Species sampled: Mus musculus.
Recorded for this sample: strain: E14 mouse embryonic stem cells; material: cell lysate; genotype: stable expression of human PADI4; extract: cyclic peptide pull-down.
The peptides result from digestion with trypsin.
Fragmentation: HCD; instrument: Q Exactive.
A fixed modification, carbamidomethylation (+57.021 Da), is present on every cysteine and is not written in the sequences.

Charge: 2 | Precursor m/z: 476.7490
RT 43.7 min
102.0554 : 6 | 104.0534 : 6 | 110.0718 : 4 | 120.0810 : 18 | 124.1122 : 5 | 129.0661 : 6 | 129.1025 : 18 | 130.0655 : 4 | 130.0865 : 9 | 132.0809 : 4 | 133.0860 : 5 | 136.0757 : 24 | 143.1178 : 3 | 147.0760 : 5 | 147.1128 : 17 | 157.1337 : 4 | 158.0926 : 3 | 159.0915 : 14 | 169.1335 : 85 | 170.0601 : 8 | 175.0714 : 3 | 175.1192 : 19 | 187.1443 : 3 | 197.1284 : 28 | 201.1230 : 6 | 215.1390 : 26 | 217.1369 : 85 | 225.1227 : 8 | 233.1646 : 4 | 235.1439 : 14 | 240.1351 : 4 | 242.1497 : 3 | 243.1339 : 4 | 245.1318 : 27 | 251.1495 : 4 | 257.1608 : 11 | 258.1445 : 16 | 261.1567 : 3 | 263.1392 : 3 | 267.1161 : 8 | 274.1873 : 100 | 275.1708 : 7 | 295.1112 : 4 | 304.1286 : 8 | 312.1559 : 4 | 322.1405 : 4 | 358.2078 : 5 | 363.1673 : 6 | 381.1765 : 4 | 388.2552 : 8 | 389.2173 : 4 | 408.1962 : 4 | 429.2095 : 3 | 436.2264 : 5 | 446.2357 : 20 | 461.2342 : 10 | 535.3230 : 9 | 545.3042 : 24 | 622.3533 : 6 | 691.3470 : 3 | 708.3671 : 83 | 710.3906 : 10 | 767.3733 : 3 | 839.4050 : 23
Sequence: IMYVGDVR 99%
Bonds covered: 7 of 7
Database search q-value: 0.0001
Protein: DNA (cytosine-5)-methyltransferase 3A (Dnmt3a, O88508)
Location: 677-684
Protein's organism: Mus musculus
Order taken from the database: none
Matched peaks: 104.0534 imm. M, 136.0757 imm. Y, 158.0926 y1-NH3, 175.1192 y1, 217.1369 a2, 235.1439 int(YV-CO), 245.1318 b2, 257.1608 y2-NH3, 263.1392 int(YV), 267.1161 int(MY-CO), 274.1873 y2, 295.1112 int(MY), 389.2173 y3, 408.1962 b3, 429.2095 y4-NH3, 446.2357 y4, 545.3042 y5, 691.3470 y6-NH3, 708.3671 y6, 839.4050 y7